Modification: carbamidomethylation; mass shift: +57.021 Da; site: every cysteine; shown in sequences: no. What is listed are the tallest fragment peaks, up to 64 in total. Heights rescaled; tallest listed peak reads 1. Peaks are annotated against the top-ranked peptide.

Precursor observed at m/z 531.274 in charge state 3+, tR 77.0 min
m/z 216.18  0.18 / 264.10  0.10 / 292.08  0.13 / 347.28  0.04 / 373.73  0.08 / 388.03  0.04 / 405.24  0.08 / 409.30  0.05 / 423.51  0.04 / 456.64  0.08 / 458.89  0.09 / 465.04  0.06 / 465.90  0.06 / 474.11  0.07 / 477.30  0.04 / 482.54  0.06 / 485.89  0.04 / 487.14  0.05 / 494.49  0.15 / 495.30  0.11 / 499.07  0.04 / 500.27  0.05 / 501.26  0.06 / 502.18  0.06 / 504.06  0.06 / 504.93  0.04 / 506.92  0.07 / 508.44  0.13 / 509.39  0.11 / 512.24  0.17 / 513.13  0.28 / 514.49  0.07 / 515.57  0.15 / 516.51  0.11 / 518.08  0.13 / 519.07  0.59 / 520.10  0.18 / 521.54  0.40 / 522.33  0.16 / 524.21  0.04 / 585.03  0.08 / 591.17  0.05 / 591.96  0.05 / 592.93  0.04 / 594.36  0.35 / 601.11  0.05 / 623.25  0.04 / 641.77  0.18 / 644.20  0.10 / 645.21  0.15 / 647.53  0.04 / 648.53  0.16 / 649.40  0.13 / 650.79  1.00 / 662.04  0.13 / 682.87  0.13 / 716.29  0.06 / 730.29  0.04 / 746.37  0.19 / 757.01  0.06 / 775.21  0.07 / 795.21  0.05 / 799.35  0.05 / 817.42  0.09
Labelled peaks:
* 347.28 = y3
* 645.21 = y6
* 746.37 = y7
* 373.73 = y7^2
* 817.42 = y8
* 409.30 = y8^2
* 501.26 = y10^2
* 594.36 = y12^2
* 650.79 = y13^2
* 716.29 = y14^2
* 292.08 = b2
* 405.24 = b3
* 591.17 = b5
* 662.04 = b6
* 775.21 = b7
* 644.20 = b6-H2O
* 521.54 = b10-H2O^2
* 682.87 = b13-H2O^2
* 264.10 = a2
Peptide call: CMLDAALATLNAHGK(+6.02) (confident)
Matched intensity: 42%; Bonds covered: 9 of 14; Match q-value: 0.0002; Protein: Stalled ribosome sensor GCN1 (Gcn1, E9PVA8); Position in protein: 1275-1289; Measured neutral mass: 1590.800 Da

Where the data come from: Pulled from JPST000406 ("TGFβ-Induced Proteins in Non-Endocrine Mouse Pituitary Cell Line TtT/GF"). The sample material stems from Mus musculus. Recorded for this sample: strain: TtT/GF; material: cultured cells; silac mix: vehicle (light) and SB431542 TGFβ receptor I inhibitor (heavy); fraction: fraction 13. Proteins were proteolysed with trypsin. Which instrument? LTQ Orbitrap. The fragment scans are low resolution (about ±0.5 m/z).